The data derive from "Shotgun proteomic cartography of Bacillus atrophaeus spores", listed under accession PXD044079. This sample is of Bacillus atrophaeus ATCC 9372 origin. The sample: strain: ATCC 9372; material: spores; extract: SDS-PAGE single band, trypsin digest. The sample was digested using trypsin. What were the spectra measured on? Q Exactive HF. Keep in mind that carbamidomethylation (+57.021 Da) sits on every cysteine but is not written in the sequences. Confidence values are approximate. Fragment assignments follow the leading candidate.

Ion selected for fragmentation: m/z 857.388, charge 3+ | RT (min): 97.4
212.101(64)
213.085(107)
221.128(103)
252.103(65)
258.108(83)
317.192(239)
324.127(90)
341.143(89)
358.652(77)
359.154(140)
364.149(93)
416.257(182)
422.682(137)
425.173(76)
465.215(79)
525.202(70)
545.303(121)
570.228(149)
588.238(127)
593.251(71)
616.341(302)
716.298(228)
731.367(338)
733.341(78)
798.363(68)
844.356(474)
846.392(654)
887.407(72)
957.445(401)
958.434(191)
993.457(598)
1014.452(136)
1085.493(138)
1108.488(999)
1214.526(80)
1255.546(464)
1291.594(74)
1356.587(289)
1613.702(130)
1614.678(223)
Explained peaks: {"y3": 317.192, "y4": 416.257, "y5": 545.303, "y6": 616.341, "y7": 731.367, "y8": 846.392, "y9": 993.457, "y10": 1108.488, "y11": 1255.546, "y12": 1356.587, "y15": 1613.702, "b3": 324.127, "b4": 425.173, "b5": 588.238, "b6": 716.298, "b6^2": 358.652, "b7": 844.356, "b7^2": 422.682, "b8": 957.445, "b9": 1014.452, "b10": 1085.493, "b11": 1214.526, "y15-18^2": 798.363, "b5-18": 570.228, "int(GAE)": 258.108, "int(GAET)": 359.154, "int(TFD)": 364.149}
Top candidate: GHETYQQIGAETFDFDDAEVAAR - almost certain, 99%
PTMs: none; Formula: C111H160N30O41; Monoisotopic mass: 2569.1357 Da; Matched intensity: 84%; Bond coverage: 18 of 22; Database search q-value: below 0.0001; Protein match: UDP-N-acetylmuramoyl-L-alanyl-D-glutamate--2,6-diaminopimelate ligase (murE, A0ABN3Z842); Residues: 460-482; Protein's organism: Bacillus atrophaeus; Observed mass: 2569.142 Da